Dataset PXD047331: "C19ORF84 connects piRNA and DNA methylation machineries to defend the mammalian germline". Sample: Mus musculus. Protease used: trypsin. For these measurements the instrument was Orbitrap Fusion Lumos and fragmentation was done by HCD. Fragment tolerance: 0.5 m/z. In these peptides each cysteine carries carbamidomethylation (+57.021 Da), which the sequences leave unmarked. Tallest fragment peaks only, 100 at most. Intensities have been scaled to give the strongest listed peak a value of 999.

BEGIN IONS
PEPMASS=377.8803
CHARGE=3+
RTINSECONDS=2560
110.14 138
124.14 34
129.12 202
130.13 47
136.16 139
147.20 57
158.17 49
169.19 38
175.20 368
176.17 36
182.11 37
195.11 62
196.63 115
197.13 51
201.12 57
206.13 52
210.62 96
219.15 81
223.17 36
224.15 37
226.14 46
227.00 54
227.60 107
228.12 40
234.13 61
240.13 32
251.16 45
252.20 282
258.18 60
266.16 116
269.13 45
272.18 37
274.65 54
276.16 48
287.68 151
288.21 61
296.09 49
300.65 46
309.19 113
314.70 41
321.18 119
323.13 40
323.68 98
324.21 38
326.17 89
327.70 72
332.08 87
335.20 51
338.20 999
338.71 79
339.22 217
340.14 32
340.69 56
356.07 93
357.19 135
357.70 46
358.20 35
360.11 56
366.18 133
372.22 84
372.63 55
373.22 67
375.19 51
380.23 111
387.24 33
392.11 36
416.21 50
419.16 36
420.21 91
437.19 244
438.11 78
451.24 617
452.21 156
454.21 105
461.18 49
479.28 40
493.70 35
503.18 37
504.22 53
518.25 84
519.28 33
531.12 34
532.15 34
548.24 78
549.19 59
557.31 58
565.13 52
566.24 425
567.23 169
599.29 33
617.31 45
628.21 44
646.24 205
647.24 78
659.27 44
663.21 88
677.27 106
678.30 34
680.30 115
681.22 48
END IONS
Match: SLLSNLDEIK
Confidence: probable
Modifications: none | Chemical formula: C49H86N12O18 | Precursor mass error: +0.7 ppm | Share of listed intensity explained: 7% | Backbone bonds with an ion: 5 of 9 | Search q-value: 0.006 | Observed mass: 1130.619 Da | Order taken from the database: S1-L2, L3-S4, D7-I9
Ions assigned: {"y1": 147.20, "y4": 504.22, "y5": 617.31, "y5 2+": 309.19, "y6 2+": 366.18, "b2": 201.12, "y1-H2O": 129.12}